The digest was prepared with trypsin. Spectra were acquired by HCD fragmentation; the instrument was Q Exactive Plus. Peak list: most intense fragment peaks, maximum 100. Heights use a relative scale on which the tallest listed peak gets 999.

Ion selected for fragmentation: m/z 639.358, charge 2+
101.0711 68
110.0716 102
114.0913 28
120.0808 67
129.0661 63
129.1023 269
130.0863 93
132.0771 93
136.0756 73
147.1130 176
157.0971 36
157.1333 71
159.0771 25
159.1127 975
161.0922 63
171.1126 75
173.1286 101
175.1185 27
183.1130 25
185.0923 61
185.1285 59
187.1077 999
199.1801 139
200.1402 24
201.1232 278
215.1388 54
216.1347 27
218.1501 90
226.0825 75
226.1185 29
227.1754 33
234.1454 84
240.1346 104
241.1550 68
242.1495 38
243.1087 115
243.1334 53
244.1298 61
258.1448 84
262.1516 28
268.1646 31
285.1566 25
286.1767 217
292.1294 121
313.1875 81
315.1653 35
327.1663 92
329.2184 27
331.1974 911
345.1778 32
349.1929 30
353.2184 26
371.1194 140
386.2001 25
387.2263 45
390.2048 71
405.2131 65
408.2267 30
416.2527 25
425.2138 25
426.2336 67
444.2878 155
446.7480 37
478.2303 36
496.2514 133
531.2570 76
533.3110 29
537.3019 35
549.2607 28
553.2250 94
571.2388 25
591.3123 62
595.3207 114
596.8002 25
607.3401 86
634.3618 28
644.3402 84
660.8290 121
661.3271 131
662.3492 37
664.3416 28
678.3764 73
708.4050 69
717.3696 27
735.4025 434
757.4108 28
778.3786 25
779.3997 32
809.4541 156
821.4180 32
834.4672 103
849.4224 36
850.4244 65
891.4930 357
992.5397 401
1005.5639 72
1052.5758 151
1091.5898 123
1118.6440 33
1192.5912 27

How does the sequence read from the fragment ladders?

Precursor m/z = 639.358, charge = 2+, neutral mass = 1276.701 Da.

Reading the y ions from the C-terminus, with water plus a proton (19.018) as the start:
y1 147.1130: +128.0952 = K
y2 234.1454: +87.0324 = S
y3 331.1974: +97.0520 = P
y4 444.2878: +113.0904 = L/I
y5 607.3401: +163.0523 = Y
y6 678.3764: +71.0363 = A
y7 735.4025: +57.0261 = G
y8 834.4672: +99.0647 = V
y9 891.4930: +57.0258 = G
y10 992.5397: +101.0467 = T
Gap from the last y ion to MH+: 285.17 = a gap that this step does not resolve

b ladder (N-terminus first), start = proton (1.007):
b2 187.1077: +186.1004 = perhaps S + V (order unknown)
b3 286.1767: +99.0690 = V
b4 387.2263: +101.0496 = T

Sequence with mass gaps: [186.1004 Da]VTGVGAYLPSK. L stands for leucine or isoleucine, which have the same mass.

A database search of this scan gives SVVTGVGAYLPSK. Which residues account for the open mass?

The gap of 186.1004 is SV, calculated 186.100.
The whole peptide comes to 1276.703 Da, against 1276.701 measured.

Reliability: high, 99%
Peak labels:
147.1130	y1 +K
234.1454	y2 +S
331.1974	y3 +P
444.2878	y4 +L
607.3401	y5 +Y
678.3764	y6 +A
735.4025	y7 +G
834.4672	y8 +V
891.4930	y9 +G
992.5397	y10 +T
187.1077	b2 +SV
286.1767	b3 +V
387.2263	b4 +T
129.1023	y1-18
130.0863	y1-17
216.1347	y2-18
313.1875	y3-18
537.3019	y11-18^2
268.1646	b3-18
426.2336	b5-18
159.1127	a2
101.0711	int. GA-28
129.0661	int. GA
157.0971	int. GV
159.0771	int. TG
173.1286	int. VT-28
183.1130	int. VT-18
185.0923	int. PS
201.1232	int. VT
240.1346	int. VTG-18
258.1448	int. VTG
285.1566	int. GVGA
292.1294	int. GAY
315.1653	int. TGVG
405.2131	int. GAYL
136.0756	immonium Y